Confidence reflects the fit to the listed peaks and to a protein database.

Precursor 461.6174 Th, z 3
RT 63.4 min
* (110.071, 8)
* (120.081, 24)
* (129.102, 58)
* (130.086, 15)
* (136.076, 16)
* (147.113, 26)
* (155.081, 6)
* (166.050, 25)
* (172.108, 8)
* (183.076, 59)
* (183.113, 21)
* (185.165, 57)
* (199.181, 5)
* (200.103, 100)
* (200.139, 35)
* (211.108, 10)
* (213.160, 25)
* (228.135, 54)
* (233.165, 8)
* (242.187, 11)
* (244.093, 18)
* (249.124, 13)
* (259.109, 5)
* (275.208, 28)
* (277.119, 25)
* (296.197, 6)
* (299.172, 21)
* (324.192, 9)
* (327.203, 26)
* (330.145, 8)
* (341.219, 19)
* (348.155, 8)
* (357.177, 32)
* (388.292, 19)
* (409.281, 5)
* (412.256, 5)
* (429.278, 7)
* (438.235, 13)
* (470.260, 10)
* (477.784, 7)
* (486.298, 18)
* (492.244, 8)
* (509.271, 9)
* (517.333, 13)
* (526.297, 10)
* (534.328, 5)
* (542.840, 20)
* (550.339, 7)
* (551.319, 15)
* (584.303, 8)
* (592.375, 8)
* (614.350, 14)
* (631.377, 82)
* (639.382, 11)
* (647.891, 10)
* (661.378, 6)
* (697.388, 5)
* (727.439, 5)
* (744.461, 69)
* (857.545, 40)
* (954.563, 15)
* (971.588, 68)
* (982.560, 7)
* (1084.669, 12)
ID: AQVLNLLNELKK
P(correct): 99%
Other contenders: none found
Modifications: none; Calculated monoisotopic mass: 1381.8293 Da; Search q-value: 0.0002; Measured neutral mass: 1381.830 Da; Residues the ladder does not order: A1-Q2
Fragment ions: y1 +K (147.113); y2 +K (275.208); y3 +L (388.292); y4 +E (517.333); y5 +N (631.377); y6 +L (744.461); y7 +L (857.545); y7++ (429.278); y8 +N (971.588); y8++ (486.298); y9 +L (1084.669); y9++ (542.840); y10++ +V (592.375); b2 +AQ (200.103); b3 +V (299.172); b4 +L (412.256); b5 +N (526.297); b6 +L (639.382); y1-H2O (129.102); y1-NH3 (130.086); y5-NH3 (614.350); y6-NH3 (727.439); y8-NH3 (954.563); y8-NH3++ (477.784); y9-NH3++ (534.328); y11-NH3++ (647.891); b2-NH3 (183.076); b5-NH3 (509.271); a2 (172.108); internal-VL-CO (185.165); internal-QV-CO (200.139); internal-VL (213.160); internal-QV (228.135); internal-LK (242.187); internal-NE (244.093); internal-VLN (327.203); internal-QVL (341.219); internal-LNE (357.177); internal-LLNE (470.260)

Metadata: Proteins were cut into peptides with trypsin. Fragmentation by HCD; spectra measured on Orbitrap Exploris 480.